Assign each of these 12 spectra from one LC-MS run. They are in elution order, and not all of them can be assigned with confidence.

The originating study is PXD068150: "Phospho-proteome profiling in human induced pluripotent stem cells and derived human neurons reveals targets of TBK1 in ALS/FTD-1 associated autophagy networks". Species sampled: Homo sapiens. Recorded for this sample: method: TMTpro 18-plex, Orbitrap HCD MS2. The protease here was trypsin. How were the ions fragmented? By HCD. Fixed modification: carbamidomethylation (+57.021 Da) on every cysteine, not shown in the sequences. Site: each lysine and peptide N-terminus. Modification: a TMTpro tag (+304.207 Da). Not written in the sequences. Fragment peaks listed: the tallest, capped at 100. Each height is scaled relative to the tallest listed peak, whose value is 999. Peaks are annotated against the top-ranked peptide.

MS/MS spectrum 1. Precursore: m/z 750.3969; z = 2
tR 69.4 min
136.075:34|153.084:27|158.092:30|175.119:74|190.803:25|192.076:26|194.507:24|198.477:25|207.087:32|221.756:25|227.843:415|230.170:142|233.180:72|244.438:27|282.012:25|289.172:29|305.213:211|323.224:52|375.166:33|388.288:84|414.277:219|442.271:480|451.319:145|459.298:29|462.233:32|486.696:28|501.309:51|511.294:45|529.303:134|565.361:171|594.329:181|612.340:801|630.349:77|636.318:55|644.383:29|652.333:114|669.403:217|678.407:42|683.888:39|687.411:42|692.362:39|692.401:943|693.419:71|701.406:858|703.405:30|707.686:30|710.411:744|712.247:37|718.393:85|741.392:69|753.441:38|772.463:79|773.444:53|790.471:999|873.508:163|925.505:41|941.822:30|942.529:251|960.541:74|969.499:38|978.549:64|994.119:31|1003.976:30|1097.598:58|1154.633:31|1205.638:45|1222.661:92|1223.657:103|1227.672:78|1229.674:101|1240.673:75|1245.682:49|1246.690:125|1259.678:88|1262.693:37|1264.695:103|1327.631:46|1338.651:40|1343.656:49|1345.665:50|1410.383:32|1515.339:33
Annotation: {"y1": 451.319, "y2": 565.361, "y3": 693.419, "y4": 790.471, "b1": 442.271, "b2": 529.303, "y4-H2O": 772.463, "y4-NH3": 773.444, "y5-H3PO4": 873.508, "y6-H3PO4": 960.541, "b2-H2O": 511.294, "b3-H3PO4": 612.340, "a1": 414.277, "a2": 501.309, "precursor-H3PO4^2+": 701.406, "precursor-H2O^2+": 741.392, "whole tag": 305.213}
Shortlist:
1. HST[Phospho]PQNK 0.99
Elemental formula: C49[13C]14H105N14[15N]4O21P
Explained intensity: 45%
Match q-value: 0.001
Protein's organism: Homo sapiens

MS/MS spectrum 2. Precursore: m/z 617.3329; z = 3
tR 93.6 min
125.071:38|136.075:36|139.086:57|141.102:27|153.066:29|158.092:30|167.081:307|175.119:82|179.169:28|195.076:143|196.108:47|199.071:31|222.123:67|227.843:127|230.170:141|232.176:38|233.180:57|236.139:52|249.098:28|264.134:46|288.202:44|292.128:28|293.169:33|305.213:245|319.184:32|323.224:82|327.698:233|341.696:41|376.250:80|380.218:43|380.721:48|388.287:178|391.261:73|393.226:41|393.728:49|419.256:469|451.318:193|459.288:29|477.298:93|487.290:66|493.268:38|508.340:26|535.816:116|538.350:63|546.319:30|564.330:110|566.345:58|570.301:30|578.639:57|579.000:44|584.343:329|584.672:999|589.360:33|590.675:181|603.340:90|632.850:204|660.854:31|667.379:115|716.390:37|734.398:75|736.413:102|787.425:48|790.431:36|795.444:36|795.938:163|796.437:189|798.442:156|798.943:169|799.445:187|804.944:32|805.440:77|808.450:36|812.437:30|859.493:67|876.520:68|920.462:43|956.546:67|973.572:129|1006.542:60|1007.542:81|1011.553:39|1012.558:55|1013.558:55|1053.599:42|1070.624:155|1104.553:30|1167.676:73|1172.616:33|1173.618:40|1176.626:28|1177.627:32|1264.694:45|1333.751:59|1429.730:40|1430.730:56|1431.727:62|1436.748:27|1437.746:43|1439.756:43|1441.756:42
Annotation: {"y1": 451.318, "y2": 566.345, "y5": 876.520, "y6": 973.572, "y6^2+": 487.290, "y7": 1070.624, "y7^2+": 535.816, "y8": 1167.676, "y8^2+": 584.343, "y10": 1431.727, "b1": 419.256, "y5-NH3": 859.493, "y6-NH3": 956.546, "y7-NH3": 1053.599, "y10-H3PO4": 1333.751, "y10-H3PO4^2+": 667.379, "a1": 391.261, "precursor-H3PO4^3+": 584.672, "whole tag": 305.213}
Shortlist:
1. NPS[Phospho]PPPPGRDK 0.99
Elemental formula: C66[13C]14H131N18[15N]4O25P
Explained intensity: 38%
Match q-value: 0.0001
Protein's organism: Homo sapiens

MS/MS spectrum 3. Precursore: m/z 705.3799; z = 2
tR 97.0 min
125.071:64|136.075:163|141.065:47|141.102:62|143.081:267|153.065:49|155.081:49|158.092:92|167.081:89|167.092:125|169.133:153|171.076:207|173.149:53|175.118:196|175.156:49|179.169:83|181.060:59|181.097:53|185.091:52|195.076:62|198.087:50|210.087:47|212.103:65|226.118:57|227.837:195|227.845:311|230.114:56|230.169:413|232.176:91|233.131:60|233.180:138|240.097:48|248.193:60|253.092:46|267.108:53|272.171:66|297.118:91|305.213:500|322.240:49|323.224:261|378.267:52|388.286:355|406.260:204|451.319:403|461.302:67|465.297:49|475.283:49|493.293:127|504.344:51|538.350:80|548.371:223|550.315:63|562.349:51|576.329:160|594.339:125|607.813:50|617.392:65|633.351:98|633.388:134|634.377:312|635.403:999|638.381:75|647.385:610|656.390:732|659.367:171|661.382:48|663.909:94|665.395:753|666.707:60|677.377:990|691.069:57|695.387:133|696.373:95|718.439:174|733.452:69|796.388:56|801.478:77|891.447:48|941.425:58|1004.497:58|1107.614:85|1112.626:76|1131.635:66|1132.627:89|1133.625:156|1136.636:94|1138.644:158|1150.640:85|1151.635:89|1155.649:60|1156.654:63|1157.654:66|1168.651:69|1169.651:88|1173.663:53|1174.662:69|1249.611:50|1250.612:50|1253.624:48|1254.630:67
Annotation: {"y1": 451.319, "y2": 538.350, "y3": 635.403, "y6": 1004.497, "b1": 406.260, "b2": 493.293, "b3": 594.339, "y3-H2O": 617.392, "y4-H3PO4": 718.439, "b2-H2O": 475.283, "b3-H2O": 576.329, "b4-H3PO4": 677.377, "b6-H2O": 941.425, "a1": 378.267, "a2": 465.297, "precursor-H3PO4^2+": 656.390, "precursor-H2O^2+": 696.373, "whole tag": 305.213}
Shortlist:
1. TSTT[Phospho]PSK 0.98
Elemental formula: C45[13C]14H103N10[15N]4O22P
Explained intensity: 34%
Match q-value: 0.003
Protein's organism: Homo sapiens

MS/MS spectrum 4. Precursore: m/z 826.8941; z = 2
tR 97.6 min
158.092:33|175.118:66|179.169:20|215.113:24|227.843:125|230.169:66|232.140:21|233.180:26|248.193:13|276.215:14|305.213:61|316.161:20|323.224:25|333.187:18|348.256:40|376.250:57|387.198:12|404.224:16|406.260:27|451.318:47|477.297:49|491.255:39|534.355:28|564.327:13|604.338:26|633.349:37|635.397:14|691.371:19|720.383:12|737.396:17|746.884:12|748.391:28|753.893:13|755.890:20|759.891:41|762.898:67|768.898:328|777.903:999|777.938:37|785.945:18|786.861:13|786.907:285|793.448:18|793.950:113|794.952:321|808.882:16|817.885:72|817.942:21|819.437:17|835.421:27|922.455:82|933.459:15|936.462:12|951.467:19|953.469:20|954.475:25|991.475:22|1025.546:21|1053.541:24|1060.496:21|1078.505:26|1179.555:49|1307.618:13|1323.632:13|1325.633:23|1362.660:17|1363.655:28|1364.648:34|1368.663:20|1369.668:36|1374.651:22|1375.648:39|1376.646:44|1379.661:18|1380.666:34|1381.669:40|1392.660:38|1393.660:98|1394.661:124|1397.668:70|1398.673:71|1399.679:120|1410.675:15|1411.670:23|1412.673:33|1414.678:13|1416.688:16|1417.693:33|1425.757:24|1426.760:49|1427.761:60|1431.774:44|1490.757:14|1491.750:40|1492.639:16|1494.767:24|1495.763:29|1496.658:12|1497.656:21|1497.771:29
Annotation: {"y1": 175.118, "y2": 232.140, "y3": 333.187, "y4": 404.224, "y5": 491.255, "y6": 604.338, "y7": 691.371, "y8": 748.391, "y9": 835.421, "y10": 922.455, "b1": 376.250, "b2": 477.297, "b3": 564.327, "y1-NH3": 158.092, "y2-NH3": 215.113, "y3-NH3": 316.161, "y4-NH3": 387.198, "y11-H3PO4": 991.475, "y12-H3PO4": 1078.505, "y13-H3PO4": 1179.555, "b4-H3PO4": 633.349, "b5-H3PO4": 720.383, "b8-H3PO4": 951.467, "a1": 348.256, "precursor-H3PO4^2+": 777.903, "precursor-H2O^2+": 817.885, "whole tag": 305.213}
Shortlist:
1. ATSS[Phospho]SSGSLSATGR 0.95
Elemental formula: C56[13C]7H111N18[15N]2O29P
Explained intensity: 36%
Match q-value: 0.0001
Protein's organism: Homo sapiens

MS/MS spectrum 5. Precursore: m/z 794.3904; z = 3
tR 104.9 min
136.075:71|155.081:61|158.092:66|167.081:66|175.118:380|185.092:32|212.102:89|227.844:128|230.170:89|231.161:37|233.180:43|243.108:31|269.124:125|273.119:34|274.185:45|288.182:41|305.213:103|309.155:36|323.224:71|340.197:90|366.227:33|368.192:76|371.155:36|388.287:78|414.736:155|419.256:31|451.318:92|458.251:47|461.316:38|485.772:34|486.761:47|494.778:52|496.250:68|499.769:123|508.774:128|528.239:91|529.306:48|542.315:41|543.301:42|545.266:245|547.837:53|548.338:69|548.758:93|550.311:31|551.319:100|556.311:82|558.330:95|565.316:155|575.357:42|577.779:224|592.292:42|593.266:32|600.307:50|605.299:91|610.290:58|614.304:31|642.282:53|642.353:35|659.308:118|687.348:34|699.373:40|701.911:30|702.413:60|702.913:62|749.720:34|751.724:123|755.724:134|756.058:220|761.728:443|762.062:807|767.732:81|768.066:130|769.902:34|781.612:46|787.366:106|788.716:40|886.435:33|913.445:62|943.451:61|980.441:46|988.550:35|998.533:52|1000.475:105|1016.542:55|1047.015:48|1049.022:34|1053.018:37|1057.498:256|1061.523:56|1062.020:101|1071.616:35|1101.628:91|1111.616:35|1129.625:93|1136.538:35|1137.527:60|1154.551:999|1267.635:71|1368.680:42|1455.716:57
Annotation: {"y1": 175.118, "y5": 545.266, "y6": 659.308, "y7": 787.366, "y8": 886.435, "y9": 943.451, "y10": 1000.475, "y11": 1057.498, "y12": 1154.551, "y12^2+": 577.779, "y13": 1267.635, "y14": 1368.680, "y15": 1455.716, "b1": 461.316, "b1^2+": 231.161, "b2": 575.357, "b2^2+": 288.182, "b8^2+": 614.304, "y1-NH3": 158.092, "y2-NH3": 273.119, "y5-NH3": 528.239, "y6-NH3": 642.282, "y12-H2O": 1136.538, "y12-NH3": 1137.527, "b2-NH3": 558.330, "b5-H3PO4^2+": 414.736, "b6-H3PO4^2+": 458.251, "b7-H3PO4": 1016.542, "b7-H3PO4^2+": 508.774, "b7-H2O^2+": 548.758, "b8-H3PO4": 1129.625, "b8-H3PO4^2+": 565.316, "b8-H2O^2+": 605.299, "b10-H3PO4^2+": 642.353, "b12-H3PO4^2+": 699.373, "precursor-H3PO4^3+": 761.728, "precursor-NH3^3+": 788.716, "int PG": 155.081, "int PS-H2O": 167.081, "int PS": 185.092, "int NP": 212.102, "int QN": 243.108, "int PGGG": 269.124, "int PGGGV": 368.192, "int PSAD": 371.155, "int PGGGVQ": 496.250, "whole tag": 305.213, "precursor-H3PO4^3+ M+1": 762.062}
Shortlist:
1. RNPSS[Phospho]STLPGGGVQNPSADR 0.70
2. RNPS[Phospho]SSTLPGGGVQNPSADR 0.30
Protein's organism: Homo sapiens

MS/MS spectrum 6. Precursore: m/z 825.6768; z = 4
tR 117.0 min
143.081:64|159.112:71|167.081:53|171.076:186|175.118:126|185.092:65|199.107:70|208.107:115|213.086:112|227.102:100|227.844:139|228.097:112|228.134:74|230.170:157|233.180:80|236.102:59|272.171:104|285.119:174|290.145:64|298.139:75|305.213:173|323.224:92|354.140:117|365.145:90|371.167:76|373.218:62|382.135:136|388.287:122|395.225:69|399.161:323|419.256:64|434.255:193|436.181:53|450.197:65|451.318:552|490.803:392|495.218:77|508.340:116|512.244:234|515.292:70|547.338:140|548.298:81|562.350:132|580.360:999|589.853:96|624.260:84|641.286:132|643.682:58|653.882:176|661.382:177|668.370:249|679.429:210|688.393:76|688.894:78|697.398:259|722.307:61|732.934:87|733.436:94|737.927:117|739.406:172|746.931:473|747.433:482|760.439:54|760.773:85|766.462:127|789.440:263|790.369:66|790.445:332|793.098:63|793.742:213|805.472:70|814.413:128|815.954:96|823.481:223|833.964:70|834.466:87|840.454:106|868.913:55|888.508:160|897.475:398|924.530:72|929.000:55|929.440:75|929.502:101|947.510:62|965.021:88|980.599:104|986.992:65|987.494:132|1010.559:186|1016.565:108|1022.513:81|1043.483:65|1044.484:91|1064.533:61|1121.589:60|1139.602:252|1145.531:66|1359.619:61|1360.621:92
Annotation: {"y1": 451.318, "y2": 580.360, "y3": 679.429, "y4": 766.462, "y5": 823.481, "y6": 924.530, "b1": 419.256, "b2": 548.298, "b3": 980.599, "b3^2+": 490.803, "b5^2+": 589.853, "b6^2+": 653.882, "b7^2+": 697.398, "b8^2+": 746.931, "b9^2+": 790.445, "b12^2+": 986.992, "b13^2+": 1022.513, "y2-H2O": 562.350, "y5-H2O": 805.472, "b7-H2O^2+": 688.393, "b8-H2O^2+": 737.927, "int PEA": 298.139, "whole tag": 305.213, "b7-H2O^2+ M+1": 688.894, "b8^2+ M+1": 747.433, "b12^2+ M+1": 987.494}
Shortlist:
1. NEKPTQSVSS[Phospho]PEATSGSTGSVEK 0.65
2. NEKPTQSVSSPEATSGS[Phospho]TGSVEK 0.15
3. NEKPTQSVSSPEATS[Phospho]GSTGSVEK 0.10
4. NEKPTQSVSSPEAT[Phospho]SGSTGSVEK 0.05
Protein's organism: Homo sapiens

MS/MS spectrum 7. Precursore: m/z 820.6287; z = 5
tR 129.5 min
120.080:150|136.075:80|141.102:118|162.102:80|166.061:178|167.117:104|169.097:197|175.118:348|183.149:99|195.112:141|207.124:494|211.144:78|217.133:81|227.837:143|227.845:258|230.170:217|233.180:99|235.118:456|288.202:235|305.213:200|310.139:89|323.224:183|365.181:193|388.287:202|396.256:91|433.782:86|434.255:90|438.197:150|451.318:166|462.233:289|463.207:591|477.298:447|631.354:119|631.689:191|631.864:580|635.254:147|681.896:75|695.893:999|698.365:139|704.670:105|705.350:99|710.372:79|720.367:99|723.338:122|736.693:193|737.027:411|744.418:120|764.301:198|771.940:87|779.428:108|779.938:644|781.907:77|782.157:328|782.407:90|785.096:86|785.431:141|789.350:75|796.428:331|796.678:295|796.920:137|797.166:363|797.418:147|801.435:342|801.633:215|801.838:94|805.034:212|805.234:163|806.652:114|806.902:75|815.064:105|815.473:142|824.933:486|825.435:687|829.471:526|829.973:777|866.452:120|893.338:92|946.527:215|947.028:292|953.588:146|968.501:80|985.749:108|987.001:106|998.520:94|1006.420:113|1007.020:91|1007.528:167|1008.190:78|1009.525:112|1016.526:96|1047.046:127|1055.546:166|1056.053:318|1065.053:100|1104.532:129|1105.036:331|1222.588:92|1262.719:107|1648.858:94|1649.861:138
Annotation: {"y1": 175.118, "y4": 463.207, "y6": 635.254, "y7": 764.301, "y8": 893.338, "y9": 1006.420, "y12": 1648.858, "y12^2+": 824.933, "y17^2+": 1104.532, "y17^3+": 736.693, "b1": 434.255, "b2^2+": 433.782, "b3": 953.588, "b3^2+": 477.298, "b6": 1262.719, "b6^2+": 631.864, "b7^2+": 695.893, "b8^2+": 744.418, "b9^2+": 779.938, "b10^2+": 829.471, "b12^2+": 946.527, "b12^3+": 631.354, "y13-H3PO4^2+": 866.452, "y16-H3PO4^2+": 1007.020, "y17-H3PO4^2+": 1055.546, "int PPD": 310.139, "int PPDQ": 438.197, "whole tag": 305.213, "b12^3+ M+1": 631.689, "y17^3+ M+1": 737.027, "y12^2+ M+1": 825.435, "b10^2+ M+1": 829.973, "b12^2+ M+1": 947.028, "y16-H3PO4^2+ M+1": 1007.528, "y17-H3PO4^2+ M+1": 1056.053, "y17^2+ M+1": 1105.036, "y12 M+1": 1649.861}
Shortlist:
1. EKSPPDQPAVPHPPPST[Phospho]PIKLEEGDGCAR 0.95
2. EKSPPDQPAVPHPPPS[Phospho]TPIKLEEGDGCAR 0.05
Elemental formula: C158[13C]21H288N41[15N]6O57PS
Explained intensity: 52%

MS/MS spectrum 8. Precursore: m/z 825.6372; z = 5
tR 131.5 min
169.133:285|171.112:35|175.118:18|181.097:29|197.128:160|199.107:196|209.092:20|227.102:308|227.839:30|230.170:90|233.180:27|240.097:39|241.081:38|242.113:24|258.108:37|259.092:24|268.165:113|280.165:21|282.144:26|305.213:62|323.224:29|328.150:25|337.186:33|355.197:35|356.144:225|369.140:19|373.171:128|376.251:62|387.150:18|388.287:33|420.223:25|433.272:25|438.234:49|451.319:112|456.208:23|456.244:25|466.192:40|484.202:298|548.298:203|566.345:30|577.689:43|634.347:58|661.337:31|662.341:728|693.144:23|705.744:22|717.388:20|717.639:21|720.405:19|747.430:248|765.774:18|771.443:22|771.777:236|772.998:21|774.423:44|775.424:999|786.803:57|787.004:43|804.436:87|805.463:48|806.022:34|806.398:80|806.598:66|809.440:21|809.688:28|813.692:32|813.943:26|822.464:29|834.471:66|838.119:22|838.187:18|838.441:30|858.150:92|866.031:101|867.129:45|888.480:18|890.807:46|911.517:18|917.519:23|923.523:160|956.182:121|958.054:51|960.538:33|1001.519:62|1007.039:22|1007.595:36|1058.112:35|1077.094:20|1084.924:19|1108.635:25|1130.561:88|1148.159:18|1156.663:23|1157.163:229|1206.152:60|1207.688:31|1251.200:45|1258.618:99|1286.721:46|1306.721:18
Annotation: {"y1": 451.319, "y2": 566.345, "y5^2+": 772.998, "y7^2+": 866.031, "y7^3+": 577.689, "y9^2+": 1007.039, "y13^2+": 1206.152, "y13^3+": 804.436, "y14^3+": 838.119, "y15^3+": 867.129, "y16^3+": 890.807, "y18^3+": 956.182, "b1": 376.251, "b2": 433.272, "b3": 548.298, "b4": 662.341, "b5": 775.424, "b7": 1001.519, "b8": 1130.561, "b9": 1258.618, "y9-H3PO4^2+": 958.054, "y10-H3PO4^2+": 1007.595, "y11-H3PO4^2+": 1058.112, "y12-H3PO4^2+": 1108.635, "y13-H3PO4^2+": 1157.163, "y14-H3PO4^2+": 1207.688, "y15-H3PO4^2+": 1251.200, "y16-H3PO4^2+": 1286.721, "a4": 634.347, "a5": 747.430, "int PV-CO": 169.133, "int VA": 171.112, "int TP-H2O": 181.097, "int PV": 197.128, "int TP": 199.107, "int PE-H2O": 209.092, "int PE": 227.102, "int EQ-H2O": 240.097, "int EE-H2O": 241.081, "int EQ": 258.108, "int EE": 259.092, "int PVA": 268.165, "int PVAS": 355.197, "int PEE": 356.144, "int EEQ-H2O": 369.140, "int EEQ": 387.150, "int PVAST": 456.244, "int PEEQ": 484.202, "whole tag": 305.213}
Shortlist:
1. AGDNIPEEQPVASTPTTVS[Phospho]DGENKKDK 0.98
Elemental formula: C149[13C]28H292N37[15N]8O63P
Explained intensity: 73%
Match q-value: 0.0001
Protein's organism: Homo sapiens

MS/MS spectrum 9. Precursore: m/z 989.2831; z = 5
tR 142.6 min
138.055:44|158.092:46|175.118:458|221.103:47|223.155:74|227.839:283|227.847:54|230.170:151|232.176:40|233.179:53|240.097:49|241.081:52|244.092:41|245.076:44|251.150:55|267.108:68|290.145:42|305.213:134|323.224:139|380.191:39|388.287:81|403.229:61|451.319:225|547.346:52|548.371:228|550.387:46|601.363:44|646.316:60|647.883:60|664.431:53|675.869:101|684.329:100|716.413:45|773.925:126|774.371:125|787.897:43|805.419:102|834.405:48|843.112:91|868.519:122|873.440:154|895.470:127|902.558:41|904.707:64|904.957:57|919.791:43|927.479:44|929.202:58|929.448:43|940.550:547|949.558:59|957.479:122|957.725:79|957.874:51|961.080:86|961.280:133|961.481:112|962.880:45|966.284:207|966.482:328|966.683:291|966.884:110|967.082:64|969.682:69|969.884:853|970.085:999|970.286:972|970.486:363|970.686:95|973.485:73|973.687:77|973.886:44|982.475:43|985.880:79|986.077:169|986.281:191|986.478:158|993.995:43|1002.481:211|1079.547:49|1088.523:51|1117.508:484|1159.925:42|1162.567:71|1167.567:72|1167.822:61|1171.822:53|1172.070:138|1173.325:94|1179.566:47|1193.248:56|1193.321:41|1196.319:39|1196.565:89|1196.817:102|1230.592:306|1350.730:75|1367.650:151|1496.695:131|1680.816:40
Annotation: {"y1": 175.118, "y2": 290.145, "y3": 403.229, "y5": 646.316, "y6": 774.371, "y7": 873.440, "y8": 1002.481, "y9": 1117.508, "y10": 1230.592, "y11": 1367.650, "y11^2+": 684.329, "y12": 1496.695, "y14": 1680.816, "b4^2+": 547.346, "b6^2+": 647.883, "b7^2+": 716.413, "b8^2+": 773.925, "b11^2+": 895.470, "y1-NH3": 158.092, "precursor-H3PO4^5+": 969.682, "precursor-NH3^5+": 985.880, "int DGA": 244.092, "int IEH": 380.191, "whole tag": 305.213, "precursor-NH3^5+ M+1": 986.077, "precursor-NH3^5+ M+2": 986.281, "precursor-NH3^5+ M+3": 986.478}
Shortlist:
1. KELNSNHDGADETS[Phospho]EKEQQEAIEHIDEVQNEIDR 0.65
2. KELNSNHDGADET[Phospho]SEKEQQEAIEHIDEVQNEIDR 0.30
Protein's organism: Homo sapiens

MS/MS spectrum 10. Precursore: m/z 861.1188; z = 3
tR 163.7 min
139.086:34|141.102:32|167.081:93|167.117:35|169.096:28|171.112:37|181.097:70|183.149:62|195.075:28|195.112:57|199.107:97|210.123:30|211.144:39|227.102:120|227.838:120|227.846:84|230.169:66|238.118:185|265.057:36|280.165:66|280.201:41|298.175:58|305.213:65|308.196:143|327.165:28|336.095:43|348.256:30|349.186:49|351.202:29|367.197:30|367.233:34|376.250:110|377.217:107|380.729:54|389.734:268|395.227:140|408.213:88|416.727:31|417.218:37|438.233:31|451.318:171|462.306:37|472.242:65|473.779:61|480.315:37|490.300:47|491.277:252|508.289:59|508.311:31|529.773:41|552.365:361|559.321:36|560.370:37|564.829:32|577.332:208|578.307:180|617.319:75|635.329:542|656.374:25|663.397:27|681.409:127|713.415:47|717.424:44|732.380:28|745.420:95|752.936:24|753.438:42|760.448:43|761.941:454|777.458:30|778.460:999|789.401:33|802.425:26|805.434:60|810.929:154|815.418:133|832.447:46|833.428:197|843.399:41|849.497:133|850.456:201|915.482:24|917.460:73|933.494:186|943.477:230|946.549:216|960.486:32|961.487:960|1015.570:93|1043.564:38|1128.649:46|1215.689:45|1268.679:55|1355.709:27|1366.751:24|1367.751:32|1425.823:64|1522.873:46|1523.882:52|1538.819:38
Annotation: {"y1": 451.318, "y2": 552.365, "y3": 681.409, "y4": 778.460, "y4^2+": 389.734, "y5": 849.497, "y6": 946.549, "y6^2+": 473.779, "y12^2+": 810.929, "b1": 376.250, "b2": 491.277, "b3": 578.307, "b4": 635.329, "b5": 732.380, "b6": 833.428, "b7": 961.487, "b10": 1268.679, "b11": 1355.709, "y3-H2O": 663.397, "y4-H2O": 760.448, "y4-H2O^2+": 380.729, "y7-H3PO4": 1015.570, "y7-H3PO4^2+": 508.289, "y8-H3PO4": 1128.649, "y8-H3PO4^2+": 564.829, "y9-H3PO4": 1215.689, "y11-H3PO4": 1425.823, "y11-H3PO4^2+": 713.415, "y12-H3PO4": 1522.873, "y12-H3PO4^2+": 761.941, "b4-H2O": 617.319, "b6-H2O": 815.418, "b7-H2O": 943.477, "a1": 348.256, "a6": 805.434, "a7": 933.494, "int PA-CO": 141.102, "int PP-CO": 167.117, "int PA": 169.096, "int PT-CO": 171.112, "int PT-H2O": 181.097, "int PL-CO": 183.149, "int PP": 195.112, "int PT": 199.107, "int PL": 211.144, "int PE": 227.102, "int S[Phospho]P": 265.057, "int PLS-H2O": 280.165, "int PLS": 298.175, "int PPL": 308.196, "int PTQ": 327.165, "int S[Phospho]PA": 336.095, "int PPLS": 395.227, "int PPLSL": 508.311, "whole tag": 305.213, "y12-H3PO4 M+1": 1523.882}
Shortlist:
1. ADSGPTQPPLSLS[Phospho]PAPETK 0.99
Elemental formula: C98[13C]14H184N23[15N]4O39P
Explained intensity: 76%
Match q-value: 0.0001
Protein's organism: Homo sapiens

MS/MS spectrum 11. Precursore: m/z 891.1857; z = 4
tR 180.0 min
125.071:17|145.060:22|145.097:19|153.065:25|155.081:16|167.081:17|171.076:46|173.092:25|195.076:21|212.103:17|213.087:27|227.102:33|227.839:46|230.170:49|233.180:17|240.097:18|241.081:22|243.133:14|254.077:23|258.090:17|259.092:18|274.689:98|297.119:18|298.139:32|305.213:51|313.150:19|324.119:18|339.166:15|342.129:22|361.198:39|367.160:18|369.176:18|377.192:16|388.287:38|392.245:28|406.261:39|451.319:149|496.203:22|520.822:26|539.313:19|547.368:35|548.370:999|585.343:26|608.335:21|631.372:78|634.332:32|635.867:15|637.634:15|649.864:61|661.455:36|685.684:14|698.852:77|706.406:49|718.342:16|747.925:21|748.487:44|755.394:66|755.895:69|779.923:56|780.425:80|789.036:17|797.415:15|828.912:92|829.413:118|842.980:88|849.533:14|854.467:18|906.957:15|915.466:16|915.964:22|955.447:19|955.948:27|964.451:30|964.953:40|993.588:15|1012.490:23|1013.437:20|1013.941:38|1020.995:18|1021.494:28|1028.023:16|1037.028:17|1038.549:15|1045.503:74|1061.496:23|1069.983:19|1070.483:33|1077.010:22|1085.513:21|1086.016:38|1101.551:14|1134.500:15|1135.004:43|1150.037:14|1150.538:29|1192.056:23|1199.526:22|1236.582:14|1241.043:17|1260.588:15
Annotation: {"y1": 451.319, "y2": 548.370, "y2^2+": 274.689, "y3": 661.455, "y4": 748.487, "y5": 849.533, "y7": 993.588, "b1": 392.245, "b2": 539.313, "b5^2+": 634.332, "b6^2+": 698.852, "b7^2+": 755.394, "b8^2+": 828.912, "b11^2+": 1013.437, "b12^2+": 1069.983, "b13^2+": 1134.500, "b3-H3PO4": 608.335, "b4-H3PO4^2+": 520.822, "b5-H3PO4^2+": 585.343, "b6-H3PO4^2+": 649.864, "b7-H3PO4^2+": 706.406, "b8-H3PO4^2+": 779.923, "b11-H3PO4^2+": 964.451, "b12-H3PO4^2+": 1020.995, "b13-H3PO4^2+": 1085.513, "b14-H3PO4^2+": 1150.037, "b15-NH3^2+": 1241.043, "int GS": 145.060, "int TA-CO": 145.097, "int TA-H2O": 155.081, "int TA": 173.092, "int EE-H2O": 241.081, "int EL": 243.133, "int EE": 259.092, "whole tag": 305.213, "b7^2+ M+1": 755.895, "b8-H3PO4^2+ M+1": 780.425, "b8^2+ M+1": 829.413, "b11-H3PO4^2+ M+1": 964.953, "b11^2+ M+1": 1013.941, "b12-H3PO4^2+ M+1": 1021.494, "b12^2+ M+1": 1070.483, "b13-H3PO4^2+ M+1": 1086.016, "b14-H3PO4^2+ M+1": 1150.538}
Shortlist:
1. SFS[Phospho]KEELM[Oxidation]S[Phospho]SDLEETAGSTSIPK 0.50
2. SFS[Phospho]KEELM[Oxidation]SS[Phospho]DLEETAGSTSIPK 0.45
Protein's organism: Homo sapiens

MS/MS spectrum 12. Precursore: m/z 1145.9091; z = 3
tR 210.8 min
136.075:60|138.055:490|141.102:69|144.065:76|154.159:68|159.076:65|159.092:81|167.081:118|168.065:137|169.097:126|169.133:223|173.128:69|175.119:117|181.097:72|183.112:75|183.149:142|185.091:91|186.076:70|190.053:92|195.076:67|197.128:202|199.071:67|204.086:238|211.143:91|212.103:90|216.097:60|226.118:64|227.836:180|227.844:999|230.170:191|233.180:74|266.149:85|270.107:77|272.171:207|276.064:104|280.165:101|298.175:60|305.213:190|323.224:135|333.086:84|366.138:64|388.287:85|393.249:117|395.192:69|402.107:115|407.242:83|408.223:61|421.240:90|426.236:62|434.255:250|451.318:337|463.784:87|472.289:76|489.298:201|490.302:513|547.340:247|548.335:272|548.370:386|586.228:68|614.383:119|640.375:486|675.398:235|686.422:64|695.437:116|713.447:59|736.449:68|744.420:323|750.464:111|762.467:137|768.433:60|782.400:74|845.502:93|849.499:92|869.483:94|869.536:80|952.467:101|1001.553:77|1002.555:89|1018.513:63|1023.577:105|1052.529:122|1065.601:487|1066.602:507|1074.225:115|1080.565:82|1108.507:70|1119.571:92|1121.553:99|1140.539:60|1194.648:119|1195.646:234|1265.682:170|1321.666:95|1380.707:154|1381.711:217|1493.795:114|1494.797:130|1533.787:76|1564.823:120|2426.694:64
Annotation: {"y1": 175.119, "y2": 272.171, "y4": 472.289, "y6": 640.375, "y7": 768.433, "y8": 869.483, "y10": 1065.601, "y11": 1194.648, "y12": 1265.682, "y13": 1380.707, "y14": 1493.795, "y15": 1564.823, "b1": 434.255, "b2": 547.340, "b3": 675.398, "b6": 1052.529, "y8-H2O^2+": 426.236, "b4-H3PO4": 744.420, "b7-H2O": 1121.553, "b9-H2O": 1321.666, "int PLS-H2O": 280.165, "int PLS": 298.175, "int CDG": 333.086, "whole tag": 305.213, "y10 M+1": 1066.602, "y13 M+1": 1381.711, "y14 M+1": 1494.797}
Shortlist:
1. EIQS[Phospho]PLSSICDGSIALDAEPVTQPASLPR 0.99
Elemental formula: C138[13C]7H241N36[15N]2O53PS
Explained intensity: 34%
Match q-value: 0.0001
Protein's organism: Homo sapiens